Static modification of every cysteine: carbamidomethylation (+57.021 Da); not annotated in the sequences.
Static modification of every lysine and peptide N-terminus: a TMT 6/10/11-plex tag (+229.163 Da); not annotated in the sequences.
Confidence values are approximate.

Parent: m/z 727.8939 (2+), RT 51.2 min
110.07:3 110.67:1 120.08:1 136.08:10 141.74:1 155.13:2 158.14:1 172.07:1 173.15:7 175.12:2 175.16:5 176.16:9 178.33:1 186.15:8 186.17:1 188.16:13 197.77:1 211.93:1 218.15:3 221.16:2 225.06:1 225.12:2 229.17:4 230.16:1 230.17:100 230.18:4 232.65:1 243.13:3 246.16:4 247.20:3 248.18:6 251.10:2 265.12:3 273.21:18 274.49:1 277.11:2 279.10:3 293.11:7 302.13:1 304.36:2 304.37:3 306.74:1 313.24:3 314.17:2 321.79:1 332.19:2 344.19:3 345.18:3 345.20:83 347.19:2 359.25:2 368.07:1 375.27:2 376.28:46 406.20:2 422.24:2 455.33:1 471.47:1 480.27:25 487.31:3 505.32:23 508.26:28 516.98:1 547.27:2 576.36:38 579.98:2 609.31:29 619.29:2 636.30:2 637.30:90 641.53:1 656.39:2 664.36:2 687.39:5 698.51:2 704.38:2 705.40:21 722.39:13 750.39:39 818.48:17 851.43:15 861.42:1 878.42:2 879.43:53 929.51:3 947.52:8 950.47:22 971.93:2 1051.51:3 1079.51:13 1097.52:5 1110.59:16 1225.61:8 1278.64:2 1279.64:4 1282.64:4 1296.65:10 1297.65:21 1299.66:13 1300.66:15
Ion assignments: 376.28 y1, 505.32 y2, 576.36 y3, 705.40 y4, 818.48 y5, 947.52 y6, 1110.59 y7, 345.20 b1, 508.26 b2, 637.30 b3, 750.39 b4, 879.43 b5, 950.47 b6, 1079.51 b7, 359.25 y1-NH3, 487.31 y2-H2O, 687.39 y4-H2O, 929.51 y6-H2O, 619.29 b3-H2O, 861.42 b5-H2O, 480.27 a2, 609.31 a3, 722.39 a4, 851.43 a5, 1051.51 a7, 225.12 internal EL-H2O, 243.13 internal EL, 265.12 internal YE-CO, 293.11 internal YE, 314.17 internal LEA, 406.20 internal YEL, 136.08 imm Y, 230.17 whole tag
Likeliest peptide: DYELEAEK
Probability: 99%
Alternative assignments: none found
Elemental formula: C59[13C]8H105N11[15N]2O22
Intensity explained: 75%
Bonds covered: 7 of 7
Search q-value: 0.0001
Protein match: Periplakin (PPL, O60437)
Protein positions: 800-807
Neutral mass: 1453.773 Da
Residues the ladder does not order: none

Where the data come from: Species of origin: Homo sapiens. Recorded for this sample: run type: fraction series; material: cells; fraction: 1. The digest was prepared with trypsin. Spectra were acquired by HCD fragmentation; the instrument was Q Exactive HF.